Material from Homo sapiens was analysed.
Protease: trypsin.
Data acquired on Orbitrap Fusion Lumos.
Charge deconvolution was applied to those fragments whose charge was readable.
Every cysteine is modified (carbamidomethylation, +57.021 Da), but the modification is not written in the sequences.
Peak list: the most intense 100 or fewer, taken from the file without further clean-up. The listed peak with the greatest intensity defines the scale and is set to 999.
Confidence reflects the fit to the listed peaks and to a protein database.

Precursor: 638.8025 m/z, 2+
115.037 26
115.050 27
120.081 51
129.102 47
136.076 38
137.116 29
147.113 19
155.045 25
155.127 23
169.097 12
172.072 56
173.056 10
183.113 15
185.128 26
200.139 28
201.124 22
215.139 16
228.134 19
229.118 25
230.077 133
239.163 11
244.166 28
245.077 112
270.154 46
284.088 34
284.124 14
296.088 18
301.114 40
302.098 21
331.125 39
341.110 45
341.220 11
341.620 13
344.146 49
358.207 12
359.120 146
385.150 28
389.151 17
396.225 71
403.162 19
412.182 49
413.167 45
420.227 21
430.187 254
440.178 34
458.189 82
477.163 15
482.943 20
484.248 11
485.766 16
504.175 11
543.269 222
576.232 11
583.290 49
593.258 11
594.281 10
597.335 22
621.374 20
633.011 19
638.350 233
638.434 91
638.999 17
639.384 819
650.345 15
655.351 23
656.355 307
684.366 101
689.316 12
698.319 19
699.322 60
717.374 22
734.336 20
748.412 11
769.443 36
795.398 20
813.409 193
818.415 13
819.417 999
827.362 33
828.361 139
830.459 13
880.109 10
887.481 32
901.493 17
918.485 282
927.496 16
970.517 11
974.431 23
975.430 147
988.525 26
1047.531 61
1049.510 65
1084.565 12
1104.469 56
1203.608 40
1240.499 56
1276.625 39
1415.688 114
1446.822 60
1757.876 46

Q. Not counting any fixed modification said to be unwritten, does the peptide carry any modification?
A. Yes, it has a heavy SILAC label on K11.

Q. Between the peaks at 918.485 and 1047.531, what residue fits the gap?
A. It works out to 129.046, which fits glutamate (E) (residue mass 129.043).

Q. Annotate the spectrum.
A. y1 at 155.127; y2 at 270.154; y3 at 430.187; y4 at 543.269; y5 at 656.355; y6 at 819.417; y7 at 918.485; y8 at 1047.531; b2 at 115.050; b3 at 230.077; b4 at 359.120; b5 at 458.189; b7 at 734.336; y1-H2O at 137.116; b4-H2O at 341.110; b5-H2O at 440.178; b10-H2O at 1104.469; a4 at 331.125; int(GD) at 173.056; int(EV-CO) at 201.124; int(EV) at 229.118; int(DE) at 245.077; int(GDE-H2O) at 284.088; int(GDE) at 302.098; int(DEV) at 344.146; int(LCD) at 389.151; imm(Y) at 136.076

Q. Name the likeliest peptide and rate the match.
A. GGDEVYLLCDK[Label:13C(6)15N(2)]
Certainty: secure

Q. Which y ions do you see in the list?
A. y1, y2, y3, y4, y5, y6, y7 and y8.

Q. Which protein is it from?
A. Nuclear factor NF-kappa-B p100 subunit (NFKB2, Q00653), residues 242 to 252.

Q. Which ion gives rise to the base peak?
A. At m/z 819.417 the ion is y6, which denotes the last 6 residues (YLLCDK), charge 1+.

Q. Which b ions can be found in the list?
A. b2, b3, b4, b5 and b7.